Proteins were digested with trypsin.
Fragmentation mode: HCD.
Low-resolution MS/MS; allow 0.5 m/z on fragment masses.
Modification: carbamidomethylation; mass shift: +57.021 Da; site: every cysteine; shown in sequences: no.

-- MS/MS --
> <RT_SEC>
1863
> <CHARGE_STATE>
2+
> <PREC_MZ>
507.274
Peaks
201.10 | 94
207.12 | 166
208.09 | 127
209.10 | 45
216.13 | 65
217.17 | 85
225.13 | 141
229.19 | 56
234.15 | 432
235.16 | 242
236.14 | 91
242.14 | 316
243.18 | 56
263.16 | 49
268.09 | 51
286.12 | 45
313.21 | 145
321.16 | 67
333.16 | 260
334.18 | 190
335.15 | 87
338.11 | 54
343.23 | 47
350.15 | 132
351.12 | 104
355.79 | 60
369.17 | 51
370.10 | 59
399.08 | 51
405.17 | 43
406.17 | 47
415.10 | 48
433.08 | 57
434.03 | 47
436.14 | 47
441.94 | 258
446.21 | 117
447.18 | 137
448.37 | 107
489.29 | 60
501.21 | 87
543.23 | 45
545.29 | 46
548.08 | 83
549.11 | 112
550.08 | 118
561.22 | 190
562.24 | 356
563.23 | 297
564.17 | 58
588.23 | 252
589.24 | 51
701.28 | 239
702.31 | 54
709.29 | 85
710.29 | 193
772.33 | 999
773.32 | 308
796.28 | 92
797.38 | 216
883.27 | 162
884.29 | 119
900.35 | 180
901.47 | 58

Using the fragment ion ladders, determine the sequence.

The precursor appears at m/z 507.274 with charge 2+; its neutral mass is 1012.533 Da.

y ions read from the C-terminal end; the starting point is water plus a proton (19.018):
y2 338.11: +319.09 = a gap consistent with R + Y
y3 501.21: +163.10 = Y
y4 588.23: +87.02 = S
y5 701.28: +113.05 = L/I
y6 772.33: +71.05 = A
y7 900.35: +128.02 = K/Q
Step from the last y ion to MH+: 113.19 = L/I

The b ions, taken from the N-terminus, build up from a proton (1.007):
b2 242.14: +241.13 = a gap consistent with K/Q + L/I
b3 313.21: +71.07 = A

What the steps support is L(K/Q)ALSY[319.09]; they leave the rest open. I and L are not distinguished.

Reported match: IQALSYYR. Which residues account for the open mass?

Gap 319.09 -> YR (319.164)
Peptide mass: 1012.534 Da (calculated).

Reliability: secure
Peak assignments: 772.33 = y6, 242.14 = b2, 773.32 = y6 isotope, 588.23 = y4, 701.28 = y5, 900.35 = y7, 313.21 = b3, 225.13 = b2-NH3, 501.21 = y3, 321.16 = y2-NH3, 901.47 = y7 isotope, 338.11 = y2, 702.31 = y5 isotope, 589.24 = y4 isotope